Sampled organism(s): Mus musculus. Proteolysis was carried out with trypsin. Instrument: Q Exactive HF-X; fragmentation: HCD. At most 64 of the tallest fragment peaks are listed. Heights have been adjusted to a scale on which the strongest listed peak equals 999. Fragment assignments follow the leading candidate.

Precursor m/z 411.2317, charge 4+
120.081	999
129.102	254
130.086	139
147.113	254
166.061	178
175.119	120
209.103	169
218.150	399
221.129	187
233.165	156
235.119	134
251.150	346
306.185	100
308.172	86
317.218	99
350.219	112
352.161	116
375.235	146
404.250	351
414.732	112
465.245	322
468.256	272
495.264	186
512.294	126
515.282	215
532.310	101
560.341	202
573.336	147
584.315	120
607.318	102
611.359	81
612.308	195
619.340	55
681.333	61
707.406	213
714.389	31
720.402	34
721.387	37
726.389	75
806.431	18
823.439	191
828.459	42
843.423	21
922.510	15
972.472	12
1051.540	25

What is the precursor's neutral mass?
1640.898 Da. Working: subtract the proton mass 1.00728 from the m/z, then multiply by 4.

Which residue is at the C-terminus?
Arginine [R].

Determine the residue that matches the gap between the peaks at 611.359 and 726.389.
A residue mass of 115.027, that of aspartate (D), matches the observed gap of 115.030.

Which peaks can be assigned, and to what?
823.44 y7; 495.26 y4-NH3; 375.24 y3; 512.29 y4; 175.12 y1; 306.19 y5²⁺; 308.17 y8³⁺; 611.36 y5; 726.39 y6; 720.40 b7; 922.51 y8

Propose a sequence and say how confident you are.
IVAHAVEVPDVHTVR (prob. 0.99)

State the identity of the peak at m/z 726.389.
The peak at m/z 726.389 comes from y6, that is, the last 6 residues (DVHTVR), charge 1+.

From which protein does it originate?
Sororin (Cdca5, Q9CPY3), residues 62 to 76.

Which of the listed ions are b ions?
b7.